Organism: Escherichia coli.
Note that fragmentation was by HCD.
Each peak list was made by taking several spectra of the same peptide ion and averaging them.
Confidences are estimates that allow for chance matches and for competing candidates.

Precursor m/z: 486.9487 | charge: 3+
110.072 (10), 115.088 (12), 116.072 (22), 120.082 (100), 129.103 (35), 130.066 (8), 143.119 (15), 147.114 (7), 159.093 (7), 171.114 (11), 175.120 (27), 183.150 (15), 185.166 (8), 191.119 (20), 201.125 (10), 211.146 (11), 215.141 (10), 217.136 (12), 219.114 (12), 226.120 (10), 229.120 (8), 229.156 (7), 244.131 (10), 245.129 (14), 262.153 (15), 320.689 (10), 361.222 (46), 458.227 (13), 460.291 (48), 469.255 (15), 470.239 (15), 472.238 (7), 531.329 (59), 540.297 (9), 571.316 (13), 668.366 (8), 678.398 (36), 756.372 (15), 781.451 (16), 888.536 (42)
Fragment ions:
| m/z | ion |
|---|---|
| 175.12 | y1 |
| 262.15 | y2 |
| 361.22 | y3 |
| 460.29 | y4 |
| 531.33 | y5 |
| 678.40 | y6 |
| 888.54 | y8 |
| 229.12 | b2 |
| 571.32 | b5 |
| 668.37 | b6 |
| 781.45 | b7 |
| 245.13 | y2-NH3 |
| 201.13 | a2 |
| 143.12 | AV-CO internal |
| 171.11 | AV internal |
| 183.15 | PL-CO internal |
| 191.12 | FA-CO internal |
| 211.15 | PL internal |
| 219.11 | FA internal |
| 244.13 | DK internal |
| 458.23 | DDKV internal |
| 120.08 | imm F |
Call: IDDKVPLFAVVSR
Confidence: high
Alternatives: nothing close
Modifications: none
Share of listed intensity explained: 71%
Backbone bonds with an ion: 9 of 12
Order taken from the database: I1-D2, D3-V5